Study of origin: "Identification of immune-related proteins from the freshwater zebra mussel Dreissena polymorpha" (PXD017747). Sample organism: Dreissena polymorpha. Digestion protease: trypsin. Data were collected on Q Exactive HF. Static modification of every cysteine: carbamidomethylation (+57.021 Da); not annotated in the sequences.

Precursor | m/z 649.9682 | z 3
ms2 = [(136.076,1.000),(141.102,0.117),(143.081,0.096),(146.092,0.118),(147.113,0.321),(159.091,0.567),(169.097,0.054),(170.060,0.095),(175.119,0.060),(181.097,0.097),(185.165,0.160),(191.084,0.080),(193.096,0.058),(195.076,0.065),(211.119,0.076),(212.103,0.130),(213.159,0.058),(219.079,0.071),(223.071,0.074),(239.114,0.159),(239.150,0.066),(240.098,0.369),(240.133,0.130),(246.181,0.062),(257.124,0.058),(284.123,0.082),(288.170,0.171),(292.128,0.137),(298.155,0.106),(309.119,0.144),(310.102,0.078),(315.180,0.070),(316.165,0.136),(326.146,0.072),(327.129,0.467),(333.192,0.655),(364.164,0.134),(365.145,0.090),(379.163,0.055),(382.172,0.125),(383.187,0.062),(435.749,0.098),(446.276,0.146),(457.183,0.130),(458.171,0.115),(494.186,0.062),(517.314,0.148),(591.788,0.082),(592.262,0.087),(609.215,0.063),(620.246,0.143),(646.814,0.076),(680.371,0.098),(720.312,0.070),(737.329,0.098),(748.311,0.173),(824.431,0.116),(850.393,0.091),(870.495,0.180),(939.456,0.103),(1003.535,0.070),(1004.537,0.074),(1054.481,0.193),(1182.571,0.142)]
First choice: QQSMYQKDDGSYAIWK (confident, 99%)
Chemical formula: C86H126N22O28S; Monoisotopic mass: 1946.8833 Da; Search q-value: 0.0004; From protein: Complement component C3 (DPMN_128616, A0A9D4H4B5); Order not fixed by the main ion series: S3-Q6, G10-S11
Labelled peaks: 136.076 [Imm-Y], 333.192 [y2], 159.091 [Imm-W], 327.129 [b3-NH3], 240.098 [b2-NH3], 147.113 [y1], 1054.481 [y9], 748.311 [b6-H2O], 239.114 [b2-H2O], 517.314 [y4], 446.276 [y3], 620.246 [b5-H2O], 1182.571 [y10], 292.128 [internal-YQ], 316.165 [a3], 457.183 [b4-H2O], 824.431 [y7], 458.171 [b4-NH3], 939.456 [y8], 680.371 [y5], 591.788 [y10++], 191.084 [internal-SM-CO], 646.814 [y11-H2O++], 326.146 [b3-H2O], 219.079 [internal-SM], 315.180 [y2-H2O], 257.124 [b2], 379.163 [internal-GSYA]